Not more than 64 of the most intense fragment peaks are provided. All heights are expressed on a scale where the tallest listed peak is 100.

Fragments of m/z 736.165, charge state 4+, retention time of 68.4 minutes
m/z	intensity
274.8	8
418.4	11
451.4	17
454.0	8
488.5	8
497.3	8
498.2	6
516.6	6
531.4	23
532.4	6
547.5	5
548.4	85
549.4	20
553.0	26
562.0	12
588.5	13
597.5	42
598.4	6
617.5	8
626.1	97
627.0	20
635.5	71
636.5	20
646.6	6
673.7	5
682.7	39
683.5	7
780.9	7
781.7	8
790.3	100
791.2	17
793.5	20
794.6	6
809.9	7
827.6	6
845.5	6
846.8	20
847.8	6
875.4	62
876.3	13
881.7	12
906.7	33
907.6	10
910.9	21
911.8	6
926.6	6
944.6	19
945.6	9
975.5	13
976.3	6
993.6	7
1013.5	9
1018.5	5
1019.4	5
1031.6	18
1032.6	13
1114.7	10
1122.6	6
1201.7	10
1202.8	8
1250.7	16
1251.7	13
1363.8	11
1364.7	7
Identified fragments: 274.8: y2^2 | 418.4: b1 | 451.4: y1 | 531.4: b2 | 532.4: b2+i | 548.4: y2 | 549.4: y2+i | 562.0: b7^2 or y8-H2O^2 | 597.5: b8^2 | 617.5: y3-H2O | 626.1: b9^2 | 635.5: y3 | 636.5: y3+i | 646.6: b3 | 682.7: b10^2 | 790.3: y12^2 | 793.5: b4 | 794.6: b4+i | 846.8: y13^2 | 875.4: y14^2 | 881.7: y5 | 906.7: b5 | 907.6: b5+i | 910.9: y15^2 | 975.5: y16^2 or b6-H2O | 993.6: b6 | 1018.5: y17^2 | 1122.6: b7 | 1250.7: b9 | 1251.7: b9+i | 1363.8: b10 | 1364.7: b10+i
Candidate peptides:
* [iTRAQ8plex]-LIDM[Oxidation]LSEAGLPVIEATSFVSPK[iTRAQ8plex] - almost certain
Theoretical neutral mass: 2940.6343 Da
Bond coverage: 14 of 21
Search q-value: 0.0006
Observed mass: 2940.631 Da

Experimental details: The origin of the sample is Rattus rattus. Conditions of this sample: material: INS-1E insulinoma cells; strain: INS-1E. Protein cleavage by trypsin. How were the spectra acquired? On LTQ Orbitrap Velos, using CID. Fragment tolerance: 0.5 m/z.